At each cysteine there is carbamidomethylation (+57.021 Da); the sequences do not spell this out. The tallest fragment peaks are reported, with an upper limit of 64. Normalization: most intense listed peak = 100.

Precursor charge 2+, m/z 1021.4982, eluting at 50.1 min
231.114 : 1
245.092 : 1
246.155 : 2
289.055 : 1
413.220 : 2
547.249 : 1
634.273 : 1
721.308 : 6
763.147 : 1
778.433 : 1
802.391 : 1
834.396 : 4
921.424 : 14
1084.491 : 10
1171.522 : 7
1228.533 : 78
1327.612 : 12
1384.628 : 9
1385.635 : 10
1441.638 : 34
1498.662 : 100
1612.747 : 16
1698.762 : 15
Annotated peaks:
ion	m/z
b2+	231.114
y2+	246.155
b4-H2O+	413.220
y5+	547.249
y6+	634.273
y7+	721.308
y8+	834.396
y9+	921.424
y10+	1084.491
y11+	1171.522
y12+	1228.533
y13+	1327.612
y14+	1384.628
y14+ iso1	1385.635
y15+	1441.638
y16+	1498.662
y18+	1698.762
Peptide candidates: {"VMLSLGGGVGSYSLSSADDAR": "99%"}
Modifications: none; Molecular formula: C85H140N24O32S; Monoisotopic mass: 2040.9786 Da; Error: +1.6 ppm; Explained intensity: 93%; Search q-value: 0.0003; Neutral mass: 2040.982 Da; Stretches of unproven order: V1-M2, S4-L5, A17-D19, A20-R21

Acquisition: Protease: trypsin. The instrument used was Q Exactive.